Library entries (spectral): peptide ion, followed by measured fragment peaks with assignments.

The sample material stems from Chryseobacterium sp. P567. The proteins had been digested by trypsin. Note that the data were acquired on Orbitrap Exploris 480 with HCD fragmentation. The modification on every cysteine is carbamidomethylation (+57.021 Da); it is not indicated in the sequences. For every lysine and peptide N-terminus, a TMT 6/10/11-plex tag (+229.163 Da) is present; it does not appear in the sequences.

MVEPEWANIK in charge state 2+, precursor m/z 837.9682
110.071 Th, 207
136.075 Th, 230
169.133 Th, 77
197.128 Th, 104
202.077 Th, 407
230.170 Th, 999 intact tag
333.216 Th, 190 a1
361.211 Th, 563 b1
376.275 Th, 696 y1
432.284 Th, 119 a2
460.279 Th, 371 b2
489.360 Th, 196 y2
513.334 Th, 174
558.343 Th, 109
561.325 Th, 207 a3
589.321 Th, 794 b3
592.349 Th, 96
603.402 Th, 259 y3
626.418 Th, 100
657.414 Th, 179 y4-NH3
674.439 Th, 204 y4
802.485 Th, 145
815.415 Th, 256 b5
820.470 Th, 79
828.960 Th, 112 precursor-H2O++
851.409 Th, 115
860.516 Th, 215 y5
950.476 Th, 192
973.496 Th, 85 a6
1001.490 Th, 139 b6
1072.530 Th, 106 b7
1086.612 Th, 745 y7
1186.572 Th, 170 b8
1215.655 Th, 198 y8
1299.662 Th, 101 b9
1314.727 Th, 159 y9
1445.757 Th, 90
1516.799 Th, 188
1517.800 Th, 432
1520.820 Th, 139
Posterior probability: 0.99

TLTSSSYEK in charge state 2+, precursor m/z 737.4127
136.076 Th, 59 imm. Y
175.119 Th, 83
175.156 Th, 69
176.160 Th, 95
188.160 Th, 65
202.078 Th, 378
230.170 Th, 990 intact tag
287.192 Th, 87
303.223 Th, 101 a1
331.218 Th, 347 b1
345.197 Th, 151
376.276 Th, 455 y1
416.306 Th, 101 a2
444.303 Th, 270 b2
505.319 Th, 149 y2
545.349 Th, 217 b3
600.347 Th, 235
632.383 Th, 131 b4
645.379 Th, 109
663.389 Th, 84
668.382 Th, 134 y3
715.401 Th, 159
719.413 Th, 113 b5
728.410 Th, 305 precursor-H2O++
755.414 Th, 123 y4
806.447 Th, 128 b6
842.445 Th, 223 y5
873.395 Th, 113
929.477 Th, 241 y6
941.517 Th, 65 a7
969.510 Th, 84 b7
1030.523 Th, 291 y7
1098.553 Th, 218 b8
1116.566 Th, 100
1143.609 Th, 265 y8
1244.661 Th, 214
1298.684 Th, 134
1315.696 Th, 471
1316.697 Th, 999
1319.707 Th, 223
Posterior probability: 0.99

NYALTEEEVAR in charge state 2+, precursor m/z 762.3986
151.854 Th, 47
158.092 Th, 64 y1-NH3
175.119 Th, 418 y1
188.160 Th, 54
202.078 Th, 194
229.129 Th, 105 y2-NH3
230.170 Th, 337 intact tag
246.156 Th, 57 y2
259.093 Th, 80 int. EE
316.218 Th, 95 a1
344.213 Th, 331 b1
345.224 Th, 183 y3
387.721 Th, 53
452.242 Th, 79
474.267 Th, 162 y4
479.281 Th, 140 a2
507.276 Th, 223 b2
550.320 Th, 44 a3
578.313 Th, 294 b3
603.309 Th, 178 y5
691.397 Th, 274 b4
732.350 Th, 52 y6
740.386 Th, 86
753.393 Th, 104 precursor-H2O++
753.885 Th, 256 precursor-NH3++
792.444 Th, 174 b5
833.398 Th, 138 y7
921.486 Th, 201 b6
946.482 Th, 179 y8
1017.519 Th, 223 y9
1050.529 Th, 207 b7
1151.579 Th, 44 a8
1179.572 Th, 317 b8
1278.639 Th, 102 b9
1294.626 Th, 189
1348.643 Th, 67
1349.651 Th, 104
1365.663 Th, 391
1366.664 Th, 999
1369.674 Th, 52
Posterior probability: 0.99

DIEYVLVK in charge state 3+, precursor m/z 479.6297
110.071 Th, 99
120.081 Th, 258
136.075 Th, 577 imm. Y
159.092 Th, 36
169.097 Th, 39
170.081 Th, 33
173.128 Th, 39
175.118 Th, 82
185.165 Th, 126 int. VL-CO
198.076 Th, 200
202.077 Th, 434
203.118 Th, 49
213.160 Th, 40 int. VL
230.170 Th, 286 intact tag
269.112 Th, 107
343.255 Th, 31
345.197 Th, 108 b1
346.737 Th, 32
353.639 Th, 46
367.231 Th, 43
375.273 Th, 38
376.275 Th, 999 y1
430.284 Th, 73 a2
430.538 Th, 41
447.736 Th, 73
458.280 Th, 143 b2
463.308 Th, 33
475.344 Th, 858 y2
475.387 Th, 31
559.328 Th, 107 a3
586.322 Th, 41
587.323 Th, 987 b3
588.427 Th, 492 y3
687.495 Th, 33 y4
722.391 Th, 206 a4
749.385 Th, 41
750.386 Th, 951 b4
821.460 Th, 88 a5
849.454 Th, 334 b5
962.538 Th, 56 b6
Posterior probability: 0.99

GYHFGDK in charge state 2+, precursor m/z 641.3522
110.071 Th, 102 imm. H
136.076 Th, 232 imm. Y
141.066 Th, 182
159.076 Th, 143
175.119 Th, 267
187.071 Th, 208
202.077 Th, 182
230.170 Th, 813 intact tag
240.098 Th, 131
244.093 Th, 121
257.124 Th, 100
286.151 Th, 111
287.191 Th, 241 b1
303.177 Th, 105
315.130 Th, 131
376.276 Th, 750 y1
422.260 Th, 263 a2
450.253 Th, 474 b2
547.262 Th, 135
548.324 Th, 465 y3
559.319 Th, 239 a3
564.289 Th, 603
587.313 Th, 510 b3
632.349 Th, 146 precursor-H2O++
677.373 Th, 638
695.392 Th, 567 y4
706.388 Th, 126 a4
734.381 Th, 200 b4
832.450 Th, 323 y5
840.435 Th, 838
906.429 Th, 530 b6
913.416 Th, 106
924.440 Th, 179
951.467 Th, 155
968.494 Th, 384
1052.536 Th, 194
1079.527 Th, 141
1106.553 Th, 123
1123.574 Th, 514
1124.573 Th, 999
Posterior probability: 0.98